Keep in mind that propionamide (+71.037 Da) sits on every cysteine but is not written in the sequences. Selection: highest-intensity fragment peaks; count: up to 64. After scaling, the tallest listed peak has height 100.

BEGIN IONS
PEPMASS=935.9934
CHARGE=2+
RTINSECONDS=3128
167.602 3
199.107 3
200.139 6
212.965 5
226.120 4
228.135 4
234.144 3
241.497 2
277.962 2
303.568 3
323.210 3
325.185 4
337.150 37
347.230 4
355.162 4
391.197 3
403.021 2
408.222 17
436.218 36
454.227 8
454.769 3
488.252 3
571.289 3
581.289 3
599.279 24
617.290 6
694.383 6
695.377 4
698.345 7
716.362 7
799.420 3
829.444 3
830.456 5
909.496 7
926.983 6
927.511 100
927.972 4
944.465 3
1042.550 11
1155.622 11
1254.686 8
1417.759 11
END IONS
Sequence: EPQVYVLDPPKEELSK
Match confidence: confident
Alternative assignments: nothing close
Precursor error: -0.1 ppm
Matched intensity: 84%
Cleavages seen: 9 of 15
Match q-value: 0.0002
Neutral mass: 1869.972 Da
Order not fixed by the main ion series: E1-Q3, P10-E13, S15-K16
Peak identities: a2 at 199.11 | internal QV-CO at 200.14 | internal PQ at 226.12 | internal QV at 228.14 | y2 at 234.14 | internal PQV at 325.19 | b3-H2O at 337.15 | y3 at 347.23 | b3 at 355.16 | internal QVY at 391.20 | b4-H2O at 436.22 | b4 at 454.23 | internal PQVY at 488.25 | internal PPKEE at 581.29 | b5-H2O at 599.28 | b5 at 617.29 | b6-H2O at 698.35 | b6 at 716.36 | b7 at 829.44 | y7 at 830.46 | y8-H2O at 909.50 | prec-H2O++ at 926.98 | y8 at 927.51 | b8 at 944.47 | y9 at 1042.55 | y10 at 1155.62 | y11 at 1254.69 | y12 at 1417.76

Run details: The sample analysed here came from Bos taurus. Conditions of this sample: strain: German Holstein; material: kidney cortex and medulla; medium: total mixed ration, 15% crude protein. Digestion protease: trypsin. Mass spectrometer used: Q Exactive HF.